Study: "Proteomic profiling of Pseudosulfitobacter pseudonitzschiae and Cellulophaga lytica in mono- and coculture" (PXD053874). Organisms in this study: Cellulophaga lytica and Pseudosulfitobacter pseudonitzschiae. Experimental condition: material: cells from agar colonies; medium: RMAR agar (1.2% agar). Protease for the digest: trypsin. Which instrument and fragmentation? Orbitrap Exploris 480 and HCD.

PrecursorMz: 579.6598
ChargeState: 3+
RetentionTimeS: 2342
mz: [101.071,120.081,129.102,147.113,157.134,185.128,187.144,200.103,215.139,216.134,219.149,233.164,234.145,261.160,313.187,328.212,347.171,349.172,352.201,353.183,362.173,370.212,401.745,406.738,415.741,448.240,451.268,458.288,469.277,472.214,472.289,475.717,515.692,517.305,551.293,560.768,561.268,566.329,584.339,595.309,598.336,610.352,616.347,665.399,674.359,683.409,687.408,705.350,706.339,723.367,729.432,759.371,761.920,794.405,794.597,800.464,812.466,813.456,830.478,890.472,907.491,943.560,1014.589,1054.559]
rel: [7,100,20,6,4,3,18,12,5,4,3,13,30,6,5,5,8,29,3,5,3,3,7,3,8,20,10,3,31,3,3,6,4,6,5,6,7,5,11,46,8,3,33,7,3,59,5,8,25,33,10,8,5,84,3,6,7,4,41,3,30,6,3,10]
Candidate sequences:
* TIKGPSVFLAQFVDSK (confidence 99%)
Mods: none; Calculated mass: 1735.9509 Da; Mass error: +3.9 ppm; Backbone bonds with an ion: 11 of 15; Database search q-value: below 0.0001; From protein: Xylose isomerase domain-containing protein TIM barrel (Celly_1663, F0RAT1); Protein positions: 3-18; Protein's organism: Cellulophaga lytica; Residues whose order the peaks leave open: T1-I2, K3-S6
Fragment matches: {"y1": 147.113, "y2": 234.145, "y3": 349.172, "y4": 448.240, "y5": 595.309, "y6": 723.367, "y7": 794.405, "y8": 907.491, "y9": 1054.559, "y14++": 761.920, "b2": 215.139, "b6": 584.339, "b7": 683.409, "b8": 830.478, "b8++": 415.741, "b9": 943.560, "b9++": 472.289, "b10": 1014.589, "y1-H2O": 129.102, "y2-H2O": 216.134, "y6-H2O": 705.350, "y6-NH3": 706.339, "y6-H2O++": 353.183, "b6-H2O": 566.329, "b7-H2O": 665.399, "b8-H2O": 812.466, "b8-NH3": 813.456, "b8-H2O++": 406.738, "a2": 187.144, "int LA-CO": 157.134, "int LA": 185.128, "int AQ": 200.103, "int FL-CO": 233.164, "int FL": 261.160, "int LAQ": 313.187, "int AQF": 347.171, "int FVD": 362.173, "int KGPS": 370.212, "Imm-Q": 101.071, "Imm-F": 120.081}